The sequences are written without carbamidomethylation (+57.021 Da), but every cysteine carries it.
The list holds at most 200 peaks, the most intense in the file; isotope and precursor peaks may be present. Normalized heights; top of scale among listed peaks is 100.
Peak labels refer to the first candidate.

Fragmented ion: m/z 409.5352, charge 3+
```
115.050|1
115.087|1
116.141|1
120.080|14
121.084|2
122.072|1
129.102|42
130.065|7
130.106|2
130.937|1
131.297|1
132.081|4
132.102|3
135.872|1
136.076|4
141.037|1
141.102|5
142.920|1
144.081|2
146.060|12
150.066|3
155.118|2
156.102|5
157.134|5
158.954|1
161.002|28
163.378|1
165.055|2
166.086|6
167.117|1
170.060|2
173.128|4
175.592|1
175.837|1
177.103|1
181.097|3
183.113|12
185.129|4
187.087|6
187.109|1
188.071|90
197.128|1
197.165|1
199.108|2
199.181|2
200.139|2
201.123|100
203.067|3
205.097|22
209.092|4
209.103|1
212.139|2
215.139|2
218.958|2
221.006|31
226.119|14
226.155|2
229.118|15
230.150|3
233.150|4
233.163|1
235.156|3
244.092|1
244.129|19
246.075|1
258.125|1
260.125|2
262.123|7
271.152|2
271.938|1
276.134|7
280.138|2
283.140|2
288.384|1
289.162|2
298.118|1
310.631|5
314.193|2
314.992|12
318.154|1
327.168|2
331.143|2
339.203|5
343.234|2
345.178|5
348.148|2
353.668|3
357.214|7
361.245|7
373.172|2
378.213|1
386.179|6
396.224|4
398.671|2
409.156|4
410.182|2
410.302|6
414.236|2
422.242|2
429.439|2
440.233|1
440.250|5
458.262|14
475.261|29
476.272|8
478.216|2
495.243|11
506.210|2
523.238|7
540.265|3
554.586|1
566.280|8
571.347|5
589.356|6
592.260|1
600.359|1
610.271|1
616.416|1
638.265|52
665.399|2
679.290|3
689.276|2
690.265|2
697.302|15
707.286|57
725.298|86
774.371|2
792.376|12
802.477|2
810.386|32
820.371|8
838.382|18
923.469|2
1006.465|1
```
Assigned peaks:
mz,ion
205.097,y1 +W
276.134,y2 +A
115.050,b2 +GG
271.152,b3 +R
386.179,b4 +D
523.238,b5 +H
262.123,b5²⁺
638.265,b6 +D
725.298,b7 +S
838.382,b8 +I
187.087,y1-H2O
258.125,y2-H2O
506.210,b5-NH3
310.631,b6-H2O²⁺
707.286,b7-H2O
820.371,b8-H2O
495.243,a5
610.271,a6
697.302,a7
810.386,a8
Peptide: GGRDHDSIIAW [99%]
Mods: none
Molecular formula: C53H79N17O17
Calculated monoisotopic mass: 1225.5840 Da
Error: -0.2 ppm
Explained intensity: 33%
Backbone bonds with an ion: 9 of 10
Taxon: Caenorhabditis elegans
Observed mass: 1225.584 Da
Stretches of unproven order: none

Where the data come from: Sample: Caenorhabditis elegans. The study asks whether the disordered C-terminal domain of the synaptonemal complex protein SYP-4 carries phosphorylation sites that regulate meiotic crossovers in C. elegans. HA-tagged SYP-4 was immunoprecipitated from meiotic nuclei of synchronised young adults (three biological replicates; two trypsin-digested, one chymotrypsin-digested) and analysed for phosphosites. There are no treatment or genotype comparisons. Sample details: strain: syp-4::ha(ie29); gfp::cosa-1(meIs8); genotype: HA-tagged SYP-4, GFP-tagged COSA-1; material: meiotic nuclei from germline; time: young adult (48 hours after L1); medium: peptone-enriched nematode growth medium with E. coli OP50; treatment: bait: anti-HA antibody (SYP-4::HA); extract: anti-HA immunoprecipitation, in-gel digestion. Proteins were cut into peptides with chymotrypsin.